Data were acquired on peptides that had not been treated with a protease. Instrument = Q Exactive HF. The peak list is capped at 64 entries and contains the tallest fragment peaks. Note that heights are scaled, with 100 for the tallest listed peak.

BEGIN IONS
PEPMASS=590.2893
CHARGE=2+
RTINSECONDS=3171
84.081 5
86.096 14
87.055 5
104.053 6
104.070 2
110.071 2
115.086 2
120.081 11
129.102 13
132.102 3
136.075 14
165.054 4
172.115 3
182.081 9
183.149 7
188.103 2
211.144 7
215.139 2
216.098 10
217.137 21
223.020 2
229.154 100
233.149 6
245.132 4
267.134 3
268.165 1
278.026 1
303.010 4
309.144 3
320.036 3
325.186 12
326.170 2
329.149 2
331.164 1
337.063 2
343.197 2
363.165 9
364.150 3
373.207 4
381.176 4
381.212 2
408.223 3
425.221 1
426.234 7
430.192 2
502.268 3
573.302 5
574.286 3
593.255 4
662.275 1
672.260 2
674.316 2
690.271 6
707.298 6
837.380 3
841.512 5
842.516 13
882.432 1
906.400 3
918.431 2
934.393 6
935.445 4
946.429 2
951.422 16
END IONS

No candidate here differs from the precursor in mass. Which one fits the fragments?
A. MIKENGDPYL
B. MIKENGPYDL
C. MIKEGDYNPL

C, peptide MIKEGDYNPL.

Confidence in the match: very strong
Fragment matches: 84.081 = immonium K-NH3, 86.096 = immonium L/I, 87.055 = immonium N, 104.053 = immonium M, 132.102 = y1, 136.075 = immonium Y, 211.144 = y2-H2O, 217.137 = a2, 229.154 = y2, 245.132 = b2, 325.186 = y3-H2O, 326.170 = y3-NH3, 329.149 = b6-NH3 2+, 343.197 = y3, 430.192 = int KEGD, 502.268 = b4, 674.316 = b6, 837.380 = b7, 934.393 = b8-NH3, 935.445 = y8, 951.422 = b8